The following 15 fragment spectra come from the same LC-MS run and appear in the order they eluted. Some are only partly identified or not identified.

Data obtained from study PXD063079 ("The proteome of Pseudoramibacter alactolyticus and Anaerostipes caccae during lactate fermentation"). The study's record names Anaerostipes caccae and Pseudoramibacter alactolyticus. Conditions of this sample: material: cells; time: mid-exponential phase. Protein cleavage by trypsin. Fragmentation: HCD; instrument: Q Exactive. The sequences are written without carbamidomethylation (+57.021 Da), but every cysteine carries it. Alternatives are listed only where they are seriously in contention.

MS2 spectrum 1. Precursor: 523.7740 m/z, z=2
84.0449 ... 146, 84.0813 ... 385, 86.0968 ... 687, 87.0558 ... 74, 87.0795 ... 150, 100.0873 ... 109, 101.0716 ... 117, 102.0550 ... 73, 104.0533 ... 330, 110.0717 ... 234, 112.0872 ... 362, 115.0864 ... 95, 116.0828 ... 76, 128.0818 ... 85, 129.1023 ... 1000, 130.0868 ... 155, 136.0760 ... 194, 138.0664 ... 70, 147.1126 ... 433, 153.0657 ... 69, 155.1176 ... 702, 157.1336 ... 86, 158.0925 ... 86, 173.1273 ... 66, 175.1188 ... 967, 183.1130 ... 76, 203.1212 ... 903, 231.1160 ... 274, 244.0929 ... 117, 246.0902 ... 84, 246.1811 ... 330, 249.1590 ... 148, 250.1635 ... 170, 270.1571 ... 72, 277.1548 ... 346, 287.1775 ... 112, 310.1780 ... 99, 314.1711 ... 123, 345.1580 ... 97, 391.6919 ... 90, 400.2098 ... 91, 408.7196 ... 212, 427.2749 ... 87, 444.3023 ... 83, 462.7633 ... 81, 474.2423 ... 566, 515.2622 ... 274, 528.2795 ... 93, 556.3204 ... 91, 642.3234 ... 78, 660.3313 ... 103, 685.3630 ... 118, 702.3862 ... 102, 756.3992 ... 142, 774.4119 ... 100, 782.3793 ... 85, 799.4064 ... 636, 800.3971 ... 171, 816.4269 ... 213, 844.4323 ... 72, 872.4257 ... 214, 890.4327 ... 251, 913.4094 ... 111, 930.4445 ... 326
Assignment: VMNEELRR
P(correct): 95%
Chemical formula: C42H75N15O14S | Bonds covered: 6 of 7 | Precursor neutral mass: 1045.533 Da
Explained peaks: {"imm(E-H2O)": 84.0449, "imm(L/I)": 86.0968, "imm(N)": 87.0558, "imm(E)": 102.0550, "imm(M)": 104.0533, "imm(R-NH3)": 112.0872, "y1-NH3": 158.0925, "y1": 175.1188, "a2": 203.1212, "b2": 231.1160, "int(NE)": 244.0929, "int(MN)": 246.0902, "y4(2+)": 287.1775, "b3": 345.1580, "y6-NH3(2+)": 400.2098, "y6(2+)": 408.7196, "y3-NH3": 427.2749, "y3": 444.3023, "y7(2+)": 474.2423, "precursor-NH3(2+)": 515.2622, "int(EELR)": 528.2795, "y4-NH3": 556.3204, "y5-NH3": 685.3630, "y5": 702.3862, "y6-NH3": 799.4064, "y6": 816.4269, "a7": 844.4323, "b7": 872.4257, "y7-NH3": 930.4445}

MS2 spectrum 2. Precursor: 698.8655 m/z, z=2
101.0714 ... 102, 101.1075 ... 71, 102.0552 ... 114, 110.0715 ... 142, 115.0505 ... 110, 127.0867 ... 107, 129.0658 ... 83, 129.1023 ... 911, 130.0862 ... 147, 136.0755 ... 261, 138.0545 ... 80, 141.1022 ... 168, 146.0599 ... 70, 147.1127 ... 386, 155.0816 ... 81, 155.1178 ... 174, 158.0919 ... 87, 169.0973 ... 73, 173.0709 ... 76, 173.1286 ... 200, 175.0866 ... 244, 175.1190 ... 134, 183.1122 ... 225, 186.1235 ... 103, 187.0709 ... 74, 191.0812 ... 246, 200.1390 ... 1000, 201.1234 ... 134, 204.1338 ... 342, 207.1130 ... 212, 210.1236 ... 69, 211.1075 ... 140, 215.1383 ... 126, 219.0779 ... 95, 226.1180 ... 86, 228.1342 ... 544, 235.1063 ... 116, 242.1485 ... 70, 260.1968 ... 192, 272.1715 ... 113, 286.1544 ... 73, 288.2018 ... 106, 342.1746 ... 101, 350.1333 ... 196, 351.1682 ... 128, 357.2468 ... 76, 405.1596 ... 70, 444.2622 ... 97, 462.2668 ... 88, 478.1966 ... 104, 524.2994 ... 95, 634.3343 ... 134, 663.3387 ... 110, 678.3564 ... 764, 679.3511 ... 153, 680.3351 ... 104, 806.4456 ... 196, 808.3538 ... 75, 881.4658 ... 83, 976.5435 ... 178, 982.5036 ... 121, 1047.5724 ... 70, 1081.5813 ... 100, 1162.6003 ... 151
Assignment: AYDAGLKPATFSR
P(correct): 98%
Chemical formula: C63H97N17O19 | Bonds covered: 8 of 12 | Precursor neutral mass: 1395.716 Da
Explained peaks: {"imm(K)": 101.1075, "imm(Y)": 136.0755, "y1-NH3": 158.0919, "y1": 175.1190, "a2": 207.1130, "b2": 235.1063, "int(AGL)": 242.1485, "b3": 350.1333, "b5": 478.1966, "y10(2+)": 524.2994, "y12(2+)": 663.3387, "y6": 678.3564, "y7": 806.4456, "y9": 976.5435, "y11": 1162.6003}

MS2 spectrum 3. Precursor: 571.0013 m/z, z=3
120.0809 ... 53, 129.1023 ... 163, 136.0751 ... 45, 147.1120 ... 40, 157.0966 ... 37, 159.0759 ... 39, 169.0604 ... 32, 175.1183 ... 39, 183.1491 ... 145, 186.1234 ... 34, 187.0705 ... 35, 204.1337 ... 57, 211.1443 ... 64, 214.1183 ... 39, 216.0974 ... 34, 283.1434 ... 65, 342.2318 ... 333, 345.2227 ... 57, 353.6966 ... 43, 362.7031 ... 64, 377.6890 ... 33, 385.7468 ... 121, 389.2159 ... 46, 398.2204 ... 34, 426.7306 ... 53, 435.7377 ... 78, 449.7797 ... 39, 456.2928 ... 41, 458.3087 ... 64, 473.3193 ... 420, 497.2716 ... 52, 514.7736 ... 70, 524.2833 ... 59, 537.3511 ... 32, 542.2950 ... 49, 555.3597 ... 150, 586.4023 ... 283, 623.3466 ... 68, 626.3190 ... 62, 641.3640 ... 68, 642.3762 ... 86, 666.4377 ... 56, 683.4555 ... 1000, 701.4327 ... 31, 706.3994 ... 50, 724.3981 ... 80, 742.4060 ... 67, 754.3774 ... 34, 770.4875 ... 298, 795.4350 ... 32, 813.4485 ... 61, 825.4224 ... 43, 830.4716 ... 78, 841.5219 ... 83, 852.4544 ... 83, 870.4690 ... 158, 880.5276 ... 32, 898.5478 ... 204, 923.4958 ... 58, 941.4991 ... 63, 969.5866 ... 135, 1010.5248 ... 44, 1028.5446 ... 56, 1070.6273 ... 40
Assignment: no reliable match
Precursor neutral mass: 1709.982 Da

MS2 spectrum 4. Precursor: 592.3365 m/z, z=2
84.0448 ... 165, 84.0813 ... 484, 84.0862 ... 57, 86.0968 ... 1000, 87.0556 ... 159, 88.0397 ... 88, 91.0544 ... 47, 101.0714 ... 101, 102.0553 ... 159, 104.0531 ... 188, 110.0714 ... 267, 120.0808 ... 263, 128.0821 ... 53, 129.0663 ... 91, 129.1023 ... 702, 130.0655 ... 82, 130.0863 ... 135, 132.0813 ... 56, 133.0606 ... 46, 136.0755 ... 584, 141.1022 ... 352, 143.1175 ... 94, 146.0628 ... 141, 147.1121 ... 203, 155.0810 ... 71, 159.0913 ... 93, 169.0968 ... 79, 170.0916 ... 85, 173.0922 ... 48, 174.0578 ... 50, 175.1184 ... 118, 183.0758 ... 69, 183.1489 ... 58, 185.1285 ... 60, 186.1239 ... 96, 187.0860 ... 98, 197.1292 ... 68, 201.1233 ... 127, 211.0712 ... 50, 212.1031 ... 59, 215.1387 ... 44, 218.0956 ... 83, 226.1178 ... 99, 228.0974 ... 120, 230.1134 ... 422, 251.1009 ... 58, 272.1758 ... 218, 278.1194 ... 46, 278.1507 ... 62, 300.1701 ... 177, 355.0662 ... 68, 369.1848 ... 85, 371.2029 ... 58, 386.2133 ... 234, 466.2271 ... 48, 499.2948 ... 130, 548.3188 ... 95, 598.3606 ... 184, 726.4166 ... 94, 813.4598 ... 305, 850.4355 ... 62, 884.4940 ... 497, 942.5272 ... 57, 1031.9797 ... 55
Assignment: LWASQVIPNR
P(correct): 90%
Chemical formula: C54H86N16O14 | Bonds covered: 7 of 9 | Precursor neutral mass: 1182.658 Da
Explained peaks: {"imm(Q-NH3)": 84.0448, "imm(L/I)": 86.0968, "imm(N)": 87.0556, "imm(Q)": 101.0714, "imm(W)": 159.0913, "y1": 175.1184, "a2": 272.1758, "b2": 300.1701, "y3-NH3": 369.1848, "b3": 371.2029, "y3": 386.2133, "y4": 499.2948, "y5": 598.3606, "y6": 726.4166, "y7": 813.4598, "y8": 884.4940}

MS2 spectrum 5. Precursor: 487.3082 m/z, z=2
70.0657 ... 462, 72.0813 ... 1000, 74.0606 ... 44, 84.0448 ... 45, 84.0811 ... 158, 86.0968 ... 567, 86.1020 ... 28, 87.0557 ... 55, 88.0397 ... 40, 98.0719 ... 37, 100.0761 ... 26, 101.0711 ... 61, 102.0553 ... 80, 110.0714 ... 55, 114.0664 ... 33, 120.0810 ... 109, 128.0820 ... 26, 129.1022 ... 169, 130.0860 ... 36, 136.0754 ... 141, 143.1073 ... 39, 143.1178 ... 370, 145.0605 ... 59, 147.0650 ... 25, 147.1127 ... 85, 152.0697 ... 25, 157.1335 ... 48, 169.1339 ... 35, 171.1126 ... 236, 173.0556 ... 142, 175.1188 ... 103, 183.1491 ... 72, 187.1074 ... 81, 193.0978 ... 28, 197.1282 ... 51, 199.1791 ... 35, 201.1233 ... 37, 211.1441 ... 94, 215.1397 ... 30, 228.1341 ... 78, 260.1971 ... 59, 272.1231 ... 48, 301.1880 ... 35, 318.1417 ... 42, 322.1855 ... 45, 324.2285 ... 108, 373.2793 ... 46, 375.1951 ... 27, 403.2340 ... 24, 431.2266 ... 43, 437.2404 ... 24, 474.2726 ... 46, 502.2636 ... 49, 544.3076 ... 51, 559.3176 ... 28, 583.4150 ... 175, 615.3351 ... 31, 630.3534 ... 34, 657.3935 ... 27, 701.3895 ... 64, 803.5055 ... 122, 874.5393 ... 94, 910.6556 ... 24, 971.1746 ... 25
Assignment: VAGYPIILK
P(correct): 95%
Chemical formula: C48H80N10O11 | Bonds covered: 7 of 8 | Precursor neutral mass: 972.602 Da
Explained peaks: {"imm(P)": 70.0657, "imm(V)": 72.0813, "imm(K-NH3)": 84.0811, "imm(L/I)": 86.0968, "y1-H2O": 129.1022, "y1-NH3": 130.0860, "imm(Y)": 136.0754, "a2": 143.1178, "y1": 147.1127, "b2": 171.1126, "int(PI-CO)": 183.1491, "int(PI)": 211.1441, "b3": 228.1341, "y2": 260.1971, "int(GYP)": 318.1417, "int(PII)": 324.2285, "y3": 373.2793, "int(GYPI)": 431.2266, "y5": 583.4150, "y7": 803.5055, "y8": 874.5393}

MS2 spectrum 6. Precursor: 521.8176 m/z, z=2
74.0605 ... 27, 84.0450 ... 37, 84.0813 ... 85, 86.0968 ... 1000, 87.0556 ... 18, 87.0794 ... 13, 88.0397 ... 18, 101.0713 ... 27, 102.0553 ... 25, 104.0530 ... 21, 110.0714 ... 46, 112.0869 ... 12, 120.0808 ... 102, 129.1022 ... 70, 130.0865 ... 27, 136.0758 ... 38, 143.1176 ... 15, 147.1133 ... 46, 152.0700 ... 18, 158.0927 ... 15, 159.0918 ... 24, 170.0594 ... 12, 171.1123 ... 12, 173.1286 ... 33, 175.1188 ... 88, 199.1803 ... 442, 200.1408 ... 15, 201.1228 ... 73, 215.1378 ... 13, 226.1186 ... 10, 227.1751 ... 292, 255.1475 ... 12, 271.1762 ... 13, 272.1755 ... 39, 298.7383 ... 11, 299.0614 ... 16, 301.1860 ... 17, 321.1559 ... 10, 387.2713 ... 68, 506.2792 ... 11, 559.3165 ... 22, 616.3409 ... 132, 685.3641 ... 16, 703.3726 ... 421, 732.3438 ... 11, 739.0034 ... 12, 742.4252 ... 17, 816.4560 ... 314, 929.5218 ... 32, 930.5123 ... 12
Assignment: LLISGGDVLR
P(correct): 95%
Chemical formula: C46H83N13O14 | Bonds covered: 6 of 9 | Precursor neutral mass: 1041.621 Da
Explained peaks: {"imm(L/I)": 86.0968, "imm(D)": 88.0397, "imm(R-NH3)": 112.0869, "y1-NH3": 158.0927, "int(IS-CO)": 173.1286, "y1": 175.1188, "a2": 199.1803, "int(IS)": 201.1228, "b2": 227.1751, "y2-NH3": 271.1762, "y3": 387.2713, "y5": 559.3165, "y6": 616.3409, "y7-H2O": 685.3641, "y7": 703.3726, "y8": 816.4560}

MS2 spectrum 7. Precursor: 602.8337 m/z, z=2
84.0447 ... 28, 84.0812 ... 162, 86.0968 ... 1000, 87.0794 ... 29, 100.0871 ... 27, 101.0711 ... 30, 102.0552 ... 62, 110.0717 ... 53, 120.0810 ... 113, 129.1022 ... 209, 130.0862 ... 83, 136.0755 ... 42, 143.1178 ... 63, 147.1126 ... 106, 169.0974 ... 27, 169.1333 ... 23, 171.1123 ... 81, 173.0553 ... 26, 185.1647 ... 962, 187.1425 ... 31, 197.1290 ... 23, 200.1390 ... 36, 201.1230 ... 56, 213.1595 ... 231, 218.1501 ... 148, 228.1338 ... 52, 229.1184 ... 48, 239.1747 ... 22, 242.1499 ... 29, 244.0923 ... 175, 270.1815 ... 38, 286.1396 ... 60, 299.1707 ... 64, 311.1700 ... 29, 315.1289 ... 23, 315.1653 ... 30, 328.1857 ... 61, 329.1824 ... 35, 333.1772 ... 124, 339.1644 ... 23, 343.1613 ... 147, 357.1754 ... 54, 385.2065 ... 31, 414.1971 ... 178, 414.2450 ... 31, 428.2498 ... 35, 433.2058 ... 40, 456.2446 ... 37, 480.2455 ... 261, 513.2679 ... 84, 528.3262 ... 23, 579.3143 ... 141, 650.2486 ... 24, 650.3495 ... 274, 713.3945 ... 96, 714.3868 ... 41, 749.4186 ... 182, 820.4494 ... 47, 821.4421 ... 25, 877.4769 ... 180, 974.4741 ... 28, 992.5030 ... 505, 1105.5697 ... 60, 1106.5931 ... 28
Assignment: VLDGAVAVFDAK
P(correct): 99%
Chemical formula: C55H89N13O17 | Bonds covered: 10 of 11 | Precursor neutral mass: 1203.653 Da
Explained peaks: {"imm(K-NH3)": 84.0812, "imm(L/I)": 86.0968, "imm(F)": 120.0810, "y1-H2O": 129.1022, "y1-NH3": 130.0862, "int(AV-CO)": 143.1178, "y1": 147.1126, "int(AV)": 171.1123, "int(DG)": 173.0553, "a2": 185.1647, "y2-H2O": 200.1390, "y2-NH3": 201.1230, "b2": 213.1595, "y2": 218.1501, "int(GAV)": 228.1338, "int(LD)": 229.1184, "int(AVA)": 242.1499, "int(DGA)": 244.0923, "int(VAV)": 270.1815, "int(LDG)": 286.1396, "int(GAVA)": 299.1707, "y3-H2O": 315.1653, "b3": 328.1857, "y3": 333.1772, "int(DGAV)": 343.1613, "int(LDGA)": 357.1754, "b4": 385.2065, "a5": 428.2498, "int(AVFD)": 433.2058, "b5": 456.2446, "y4": 480.2455, "y5": 579.3143, "y6": 650.3495, "y7": 749.4186, "y8": 820.4494, "y9": 877.4769, "y10": 992.5030}

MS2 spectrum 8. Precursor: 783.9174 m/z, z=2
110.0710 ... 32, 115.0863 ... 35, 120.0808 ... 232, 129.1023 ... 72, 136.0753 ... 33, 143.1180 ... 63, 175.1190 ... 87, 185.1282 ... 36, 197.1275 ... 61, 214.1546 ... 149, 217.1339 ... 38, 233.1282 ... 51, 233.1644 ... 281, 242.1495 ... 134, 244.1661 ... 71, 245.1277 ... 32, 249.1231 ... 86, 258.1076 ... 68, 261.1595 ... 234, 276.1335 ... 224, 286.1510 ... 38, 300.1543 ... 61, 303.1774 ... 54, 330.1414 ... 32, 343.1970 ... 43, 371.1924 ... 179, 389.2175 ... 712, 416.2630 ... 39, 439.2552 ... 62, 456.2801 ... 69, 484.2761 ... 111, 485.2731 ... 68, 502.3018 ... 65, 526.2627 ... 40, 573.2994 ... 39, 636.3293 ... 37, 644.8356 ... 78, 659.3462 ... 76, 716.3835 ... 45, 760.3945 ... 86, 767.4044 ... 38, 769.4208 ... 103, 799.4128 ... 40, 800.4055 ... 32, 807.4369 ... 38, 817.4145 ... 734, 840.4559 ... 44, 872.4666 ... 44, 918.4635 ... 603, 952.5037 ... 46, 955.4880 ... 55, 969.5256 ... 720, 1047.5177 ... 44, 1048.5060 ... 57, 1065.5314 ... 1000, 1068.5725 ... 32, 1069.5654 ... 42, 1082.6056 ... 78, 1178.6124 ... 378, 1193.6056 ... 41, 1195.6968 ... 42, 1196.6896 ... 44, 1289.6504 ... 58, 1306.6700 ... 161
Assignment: unassigned
Precursor neutral mass: 1565.820 Da
Some peaks fit a peptide that may have been co-isolated: IAGELLPGVFHVSAR [z=2] - y1 175.1190, b2 185.1282, b3 242.1495, b4 371.1924, b5 484.2761, y6 716.3835, y9 969.5256, y10 1082.6056, y11 1195.6968

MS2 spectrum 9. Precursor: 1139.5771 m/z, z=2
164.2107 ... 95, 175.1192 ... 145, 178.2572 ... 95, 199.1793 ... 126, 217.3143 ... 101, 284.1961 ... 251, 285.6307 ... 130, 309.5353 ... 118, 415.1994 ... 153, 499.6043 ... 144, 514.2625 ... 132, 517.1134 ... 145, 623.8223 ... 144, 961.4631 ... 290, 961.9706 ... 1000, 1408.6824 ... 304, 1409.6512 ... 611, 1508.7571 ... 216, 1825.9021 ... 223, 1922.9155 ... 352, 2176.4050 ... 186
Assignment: unidentified
Precursor neutral mass: 2277.140 Da

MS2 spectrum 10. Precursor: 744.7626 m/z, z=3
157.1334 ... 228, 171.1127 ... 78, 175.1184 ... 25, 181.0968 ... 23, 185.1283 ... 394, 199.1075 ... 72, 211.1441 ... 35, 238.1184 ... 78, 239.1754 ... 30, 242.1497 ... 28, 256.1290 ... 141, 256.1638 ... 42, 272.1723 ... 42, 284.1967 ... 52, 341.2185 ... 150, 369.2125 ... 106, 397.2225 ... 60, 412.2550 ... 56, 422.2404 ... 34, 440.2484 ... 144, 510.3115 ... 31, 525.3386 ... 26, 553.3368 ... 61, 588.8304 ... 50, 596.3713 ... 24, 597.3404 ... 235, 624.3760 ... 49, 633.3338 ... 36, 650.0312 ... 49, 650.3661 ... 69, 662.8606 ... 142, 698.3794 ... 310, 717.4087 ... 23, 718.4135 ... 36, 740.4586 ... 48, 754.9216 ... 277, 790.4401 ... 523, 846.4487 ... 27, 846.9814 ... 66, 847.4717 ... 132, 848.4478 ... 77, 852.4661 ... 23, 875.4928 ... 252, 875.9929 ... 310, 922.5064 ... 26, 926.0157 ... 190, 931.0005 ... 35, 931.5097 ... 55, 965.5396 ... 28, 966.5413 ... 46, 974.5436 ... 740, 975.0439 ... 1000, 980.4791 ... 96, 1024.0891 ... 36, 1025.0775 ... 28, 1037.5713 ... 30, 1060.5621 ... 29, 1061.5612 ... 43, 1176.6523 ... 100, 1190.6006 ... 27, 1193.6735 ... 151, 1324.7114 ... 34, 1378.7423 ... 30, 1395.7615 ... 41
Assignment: no reliable match
Precursor neutral mass: 2231.266 Da

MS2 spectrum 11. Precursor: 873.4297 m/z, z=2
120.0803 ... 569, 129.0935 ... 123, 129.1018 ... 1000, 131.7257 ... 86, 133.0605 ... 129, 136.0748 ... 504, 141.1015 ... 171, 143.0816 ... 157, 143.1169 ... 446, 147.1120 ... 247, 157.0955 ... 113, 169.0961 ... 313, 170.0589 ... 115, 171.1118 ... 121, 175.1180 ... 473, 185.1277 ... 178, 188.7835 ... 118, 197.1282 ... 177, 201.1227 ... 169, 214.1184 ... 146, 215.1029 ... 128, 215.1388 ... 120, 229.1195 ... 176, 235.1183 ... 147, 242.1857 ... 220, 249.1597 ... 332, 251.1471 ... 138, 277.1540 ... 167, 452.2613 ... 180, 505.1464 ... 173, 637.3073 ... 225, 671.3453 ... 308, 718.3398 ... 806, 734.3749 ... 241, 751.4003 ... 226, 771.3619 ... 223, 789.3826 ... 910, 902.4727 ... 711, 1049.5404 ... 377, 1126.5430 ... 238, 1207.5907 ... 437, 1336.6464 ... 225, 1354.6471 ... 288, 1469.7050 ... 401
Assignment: IYDFGTFLAGGSLNDR
P(correct): 90%
Chemical formula: C79H116N20O25 | Bonds covered: 7 of 15 | Precursor neutral mass: 1744.845 Da
Explained peaks: {"imm(F)": 120.0803, "imm(Y)": 136.0748, "y1": 175.1180, "int(LA)": 185.1277, "int(SL)": 201.1227, "a2": 249.1597, "b2": 277.1540, "y7": 718.3398, "y8-H2O": 771.3619, "y8": 789.3826, "y9": 902.4727, "y10": 1049.5404, "y12": 1207.5907, "y13-H2O": 1336.6464, "y14": 1469.7050}

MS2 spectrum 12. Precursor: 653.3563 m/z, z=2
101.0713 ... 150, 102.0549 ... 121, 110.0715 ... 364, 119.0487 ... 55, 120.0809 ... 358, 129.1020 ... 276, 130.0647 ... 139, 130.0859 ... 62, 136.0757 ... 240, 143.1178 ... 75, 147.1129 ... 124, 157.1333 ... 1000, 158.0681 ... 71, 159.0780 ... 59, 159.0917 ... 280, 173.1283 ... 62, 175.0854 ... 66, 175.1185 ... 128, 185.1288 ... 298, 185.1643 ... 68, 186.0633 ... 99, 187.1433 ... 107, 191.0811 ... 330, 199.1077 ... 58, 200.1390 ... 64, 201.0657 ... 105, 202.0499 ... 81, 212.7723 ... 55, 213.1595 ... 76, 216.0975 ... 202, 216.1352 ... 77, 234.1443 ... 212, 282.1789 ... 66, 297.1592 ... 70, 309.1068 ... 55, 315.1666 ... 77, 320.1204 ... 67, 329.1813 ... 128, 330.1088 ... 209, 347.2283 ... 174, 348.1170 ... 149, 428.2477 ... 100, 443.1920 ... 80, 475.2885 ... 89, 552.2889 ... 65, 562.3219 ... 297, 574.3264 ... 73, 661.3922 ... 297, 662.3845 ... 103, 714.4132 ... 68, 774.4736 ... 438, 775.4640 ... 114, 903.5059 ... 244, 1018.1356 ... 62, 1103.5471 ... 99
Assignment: unassigned
Precursor neutral mass: 1304.698 Da

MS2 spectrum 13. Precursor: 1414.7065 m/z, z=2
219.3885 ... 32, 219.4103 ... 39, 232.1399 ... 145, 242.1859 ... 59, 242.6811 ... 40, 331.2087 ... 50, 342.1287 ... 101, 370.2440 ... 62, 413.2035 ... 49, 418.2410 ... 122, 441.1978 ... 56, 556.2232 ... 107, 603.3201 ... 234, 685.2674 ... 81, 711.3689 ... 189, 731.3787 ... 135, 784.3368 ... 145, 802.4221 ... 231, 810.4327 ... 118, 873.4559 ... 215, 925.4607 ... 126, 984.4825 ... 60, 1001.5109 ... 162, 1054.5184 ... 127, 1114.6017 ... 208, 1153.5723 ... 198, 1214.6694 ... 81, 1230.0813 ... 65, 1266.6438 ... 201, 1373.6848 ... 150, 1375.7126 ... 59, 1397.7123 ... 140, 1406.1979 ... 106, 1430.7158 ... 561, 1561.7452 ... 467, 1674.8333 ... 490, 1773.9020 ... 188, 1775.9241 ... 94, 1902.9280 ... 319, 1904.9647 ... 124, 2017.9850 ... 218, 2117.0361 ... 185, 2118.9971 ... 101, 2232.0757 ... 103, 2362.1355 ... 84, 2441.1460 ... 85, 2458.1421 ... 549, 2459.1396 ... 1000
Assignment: none found
Precursor neutral mass: 2827.398 Da

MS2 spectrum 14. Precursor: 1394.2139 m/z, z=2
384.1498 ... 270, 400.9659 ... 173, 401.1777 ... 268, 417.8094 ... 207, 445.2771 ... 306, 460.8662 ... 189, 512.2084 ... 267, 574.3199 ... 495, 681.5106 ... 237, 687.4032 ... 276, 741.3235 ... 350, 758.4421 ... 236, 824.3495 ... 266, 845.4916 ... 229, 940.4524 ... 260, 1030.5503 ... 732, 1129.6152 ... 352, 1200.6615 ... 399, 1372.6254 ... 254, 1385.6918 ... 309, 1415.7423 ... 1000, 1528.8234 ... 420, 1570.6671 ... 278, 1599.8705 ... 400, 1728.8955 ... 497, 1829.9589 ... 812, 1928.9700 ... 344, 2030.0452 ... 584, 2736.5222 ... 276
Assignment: unknown
Precursor neutral mass: 2786.413 Da

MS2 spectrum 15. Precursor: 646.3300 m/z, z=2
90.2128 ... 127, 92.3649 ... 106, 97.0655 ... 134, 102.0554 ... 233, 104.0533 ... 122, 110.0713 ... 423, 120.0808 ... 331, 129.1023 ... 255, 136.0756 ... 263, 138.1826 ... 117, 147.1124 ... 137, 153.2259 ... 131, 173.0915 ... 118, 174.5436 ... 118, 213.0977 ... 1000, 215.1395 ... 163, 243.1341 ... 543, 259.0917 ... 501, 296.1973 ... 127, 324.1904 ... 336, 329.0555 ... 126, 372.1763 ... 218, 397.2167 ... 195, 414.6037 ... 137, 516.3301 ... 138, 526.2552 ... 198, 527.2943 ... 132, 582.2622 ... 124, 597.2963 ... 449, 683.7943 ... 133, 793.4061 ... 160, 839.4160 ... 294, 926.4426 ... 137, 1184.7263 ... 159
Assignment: (pyro)-QVLEEIAEAIHG
P(correct): 90%
Chemical formula: C57H90N14O20 | Bonds covered: 6 of 11 | Precursor neutral mass: 1290.645 Da
Explained peaks: {"imm(E)": 102.0554, "imm(H)": 110.0713, "y2": 213.0977, "a3": 296.1973, "b3": 324.1904, "int(LEE)": 372.1763, "y4": 397.2167, "y5": 526.2552, "y6": 597.2963, "y8": 839.4160}